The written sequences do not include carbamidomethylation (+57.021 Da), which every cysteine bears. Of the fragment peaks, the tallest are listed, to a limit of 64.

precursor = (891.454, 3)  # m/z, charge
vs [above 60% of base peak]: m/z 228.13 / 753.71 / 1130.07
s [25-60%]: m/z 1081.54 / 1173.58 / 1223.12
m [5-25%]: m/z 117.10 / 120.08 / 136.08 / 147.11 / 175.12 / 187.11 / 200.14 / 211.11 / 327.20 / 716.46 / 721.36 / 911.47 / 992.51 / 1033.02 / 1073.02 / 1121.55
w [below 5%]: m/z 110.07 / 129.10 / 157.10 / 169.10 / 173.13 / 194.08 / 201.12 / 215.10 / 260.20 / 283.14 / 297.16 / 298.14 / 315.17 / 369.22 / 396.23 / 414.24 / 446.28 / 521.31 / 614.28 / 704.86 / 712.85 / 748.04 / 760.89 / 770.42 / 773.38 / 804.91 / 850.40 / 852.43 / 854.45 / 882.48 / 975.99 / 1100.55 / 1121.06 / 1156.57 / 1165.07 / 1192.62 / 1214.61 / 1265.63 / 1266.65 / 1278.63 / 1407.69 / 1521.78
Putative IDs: {"VQVSPPNENVAIHNPFRPWWER": 0.99}
Calculated monoisotopic mass: 2671.3408 Da; Explained intensity: 60%; Cleavages seen: 12 of 21; Observed mass: 2671.340 Da
Peak annotations: 1130.07: y18²⁺ | 228.13: b2 | 1223.12: y20²⁺ | 1081.54: y17²⁺ | 327.20: b3 | 211.11: b2-NH3 | 1121.55: y18-NH3²⁺ | 911.47: y14²⁺ | 175.12: y1 | 120.08: Imm-F | 1073.02: y17-NH3²⁺ | 200.14: a2 | 1033.02: y16²⁺ | 187.11: internal VS | 975.99: y15²⁺ | 804.91: y12²⁺ | 1165.07: y19-NH3²⁺ | 773.38: y5 | 854.45: y13²⁺ | 414.24: b4 | 315.17: internal QVS | 1214.61: y20-NH3²⁺ | 169.10: internal VS-H2O | 1121.06: y18-H2O²⁺ | 712.85: y10²⁺ | 1156.57: y8-NH3 | 110.07: Imm-H | 760.89: y11-NH3²⁺ | 297.16: internal QVS-H2O | 396.23: b4-H2O | 1278.63: y21-NH3²⁺

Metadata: Origin (species): Homo sapiens. Fragmentation | HCD.